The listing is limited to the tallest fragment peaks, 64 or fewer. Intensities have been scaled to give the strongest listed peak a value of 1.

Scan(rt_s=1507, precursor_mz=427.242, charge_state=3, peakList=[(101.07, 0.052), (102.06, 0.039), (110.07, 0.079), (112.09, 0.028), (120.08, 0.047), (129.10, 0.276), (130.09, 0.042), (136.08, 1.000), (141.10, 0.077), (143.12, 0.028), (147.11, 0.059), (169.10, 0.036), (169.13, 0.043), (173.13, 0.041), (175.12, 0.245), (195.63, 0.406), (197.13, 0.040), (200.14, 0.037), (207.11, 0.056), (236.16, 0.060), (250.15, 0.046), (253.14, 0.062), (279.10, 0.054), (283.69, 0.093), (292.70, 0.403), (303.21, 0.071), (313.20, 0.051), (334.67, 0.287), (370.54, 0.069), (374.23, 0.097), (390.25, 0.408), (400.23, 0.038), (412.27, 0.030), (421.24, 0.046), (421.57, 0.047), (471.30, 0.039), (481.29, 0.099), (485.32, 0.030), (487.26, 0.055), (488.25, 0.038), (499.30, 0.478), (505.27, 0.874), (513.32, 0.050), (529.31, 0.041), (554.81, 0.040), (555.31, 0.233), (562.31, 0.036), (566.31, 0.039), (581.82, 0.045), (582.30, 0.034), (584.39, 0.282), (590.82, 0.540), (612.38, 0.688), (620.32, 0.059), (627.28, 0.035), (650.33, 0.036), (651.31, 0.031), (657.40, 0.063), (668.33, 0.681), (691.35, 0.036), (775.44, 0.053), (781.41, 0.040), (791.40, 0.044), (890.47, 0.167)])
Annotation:
y1 +R 175.12
y2 +K 303.21
y3 +S 390.25
y3++ 195.63
y4 +D 505.27
y4++ 253.14
y5 +Y 668.33
y5++ 334.67
y6 +I 781.41
y9++ +RVS 562.31
y10++ +G 590.82
b3 +VGR 313.20
b4 +V 412.27
b5 +S 499.30
b5++ 250.15
b6 +I 612.38
b7 +Y 775.44
b8 +D 890.47
y4-H2O 487.26
y4-NH3 488.25
y5-H2O 650.33
y5-NH3 651.31
y10-H2O++ 581.82
b5-H2O 481.29
a2 129.10
a5 471.30
a6 584.39
p-H2O+++ 421.24
int YD 279.10
int GRVS 400.23
Imm-R-NH3 112.09
Imm-Y 136.08
p-H2O+++ 13C 421.57
Possible sequences: {"VGRVSIYDSKR": "firm"}
PTMs: none | Elemental formula: C55H94N18O17 | Calculated mass: 1278.7044 Da | From protein: Double-stranded RNA-specific adenosine deaminase (ADAR, P55265) | Neutral mass: 1278.704 Da

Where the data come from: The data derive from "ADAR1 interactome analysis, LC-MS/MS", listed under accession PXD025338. Origin (species): Homo sapiens. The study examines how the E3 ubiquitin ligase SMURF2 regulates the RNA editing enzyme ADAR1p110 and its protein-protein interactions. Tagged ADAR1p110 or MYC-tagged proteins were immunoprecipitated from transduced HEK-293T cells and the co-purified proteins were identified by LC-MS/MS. The sample: strain: HEK-293T; material: cells. Protease for the digest: trypsin. Spectra from Q Exactive, fragmentation method HCD.